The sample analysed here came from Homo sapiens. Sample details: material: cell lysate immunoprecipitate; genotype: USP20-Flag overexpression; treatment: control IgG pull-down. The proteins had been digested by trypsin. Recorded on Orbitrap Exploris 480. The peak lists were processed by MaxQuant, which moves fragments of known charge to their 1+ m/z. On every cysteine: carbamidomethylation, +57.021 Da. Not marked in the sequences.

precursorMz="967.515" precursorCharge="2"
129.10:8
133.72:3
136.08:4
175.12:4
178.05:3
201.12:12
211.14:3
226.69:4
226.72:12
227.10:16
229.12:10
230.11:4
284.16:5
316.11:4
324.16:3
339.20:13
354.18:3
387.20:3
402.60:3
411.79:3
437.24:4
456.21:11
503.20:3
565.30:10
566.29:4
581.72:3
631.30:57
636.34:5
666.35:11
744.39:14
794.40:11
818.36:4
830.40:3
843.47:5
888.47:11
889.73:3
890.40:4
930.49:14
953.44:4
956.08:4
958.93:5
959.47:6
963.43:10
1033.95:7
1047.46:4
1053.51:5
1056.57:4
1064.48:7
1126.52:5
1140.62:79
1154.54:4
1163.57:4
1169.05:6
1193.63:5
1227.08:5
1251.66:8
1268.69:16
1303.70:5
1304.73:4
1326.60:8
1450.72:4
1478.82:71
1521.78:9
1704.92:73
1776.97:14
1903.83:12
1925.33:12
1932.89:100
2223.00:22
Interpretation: SAAPEPIQPISVIPGSGGEK
Probability correct: 90%
Chemical formula: C85H140N22O29
Calculated mass: 1933.0157 Da
Cleavages seen: 8 of 19
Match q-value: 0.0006
Protein: TGF-beta-activated kinase 1 and MAP3K7-binding protein 3 (TAB3, Q8N5C8)
Species: Homo sapiens
Measured neutral mass: 1933.015 Da
Residues the ladder does not order: S1-A2, P4-E5, P6-I7, P9-I10, S11-V12, P14-K20
Fragment assignments: 129.10 y1-H2O | 201.12 internal-IS | 211.14 internal-PI | 227.10 internal-PE | 230.11 b3 | 324.16 internal-PEP | 339.20 internal-PIQ | 437.24 internal-PEPI | 456.21 b5 | 565.30 internal-PEPIQ | 631.30 y7 | 666.35 b7 | 744.39 y8 | 794.40 b8 | 888.47 y18^2 | 930.49 y10 | 1140.62 y12 | 1251.66 y13-NH3 | 1268.69 y13 | 1478.82 y15 | 1704.92 y17